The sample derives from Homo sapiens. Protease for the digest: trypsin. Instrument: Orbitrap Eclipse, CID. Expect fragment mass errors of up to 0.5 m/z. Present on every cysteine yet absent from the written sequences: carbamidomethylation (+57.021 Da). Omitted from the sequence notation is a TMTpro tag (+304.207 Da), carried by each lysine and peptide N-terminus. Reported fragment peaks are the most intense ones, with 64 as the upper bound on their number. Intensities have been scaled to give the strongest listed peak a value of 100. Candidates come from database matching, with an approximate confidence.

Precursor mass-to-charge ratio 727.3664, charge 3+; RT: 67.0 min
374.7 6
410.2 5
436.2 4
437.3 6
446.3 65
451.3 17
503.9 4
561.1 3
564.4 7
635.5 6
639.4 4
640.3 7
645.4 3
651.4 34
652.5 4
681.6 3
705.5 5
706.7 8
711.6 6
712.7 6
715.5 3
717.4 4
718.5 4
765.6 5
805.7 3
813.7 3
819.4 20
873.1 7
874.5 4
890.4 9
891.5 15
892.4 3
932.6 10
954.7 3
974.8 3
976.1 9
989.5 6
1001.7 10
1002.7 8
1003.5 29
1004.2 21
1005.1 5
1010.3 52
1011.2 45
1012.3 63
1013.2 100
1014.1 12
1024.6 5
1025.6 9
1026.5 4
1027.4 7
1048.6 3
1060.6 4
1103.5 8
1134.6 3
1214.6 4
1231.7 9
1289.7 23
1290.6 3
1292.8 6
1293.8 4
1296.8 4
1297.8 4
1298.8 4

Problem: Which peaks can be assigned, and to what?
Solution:
* 891.5 = y6+
* 446.3 = y6++
* 503.9 = y7++
* 765.6 = y12++
* 873.1 = y14++
* 436.2 = b1+
* 651.4 = b3+
* 819.4 = b5+
* 932.6 = b6+
* 1060.6 = b7+
* 1289.7 = b9+
* 645.4 = b9++
* 1003.5 = b14++
* 639.4 = y4-H2O+
* 640.3 = y4-NH3+
* 874.5 = y6-NH3+
* 1103.5 = y8-NH3+
* 652.5 = b3+ M+1
* 892.4 = y6+ M+1
* 1290.6 = b9+ M+1

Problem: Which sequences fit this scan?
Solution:
1. MTNPAIQNDFSYYRR - secure, 99%

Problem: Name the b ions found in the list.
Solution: b1, b3, b5, b6, b7, b9 and b14.

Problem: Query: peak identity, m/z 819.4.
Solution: Peak at m/z 819.4, assigned b5+: the first 5 residues (MTNPA), charge 1+.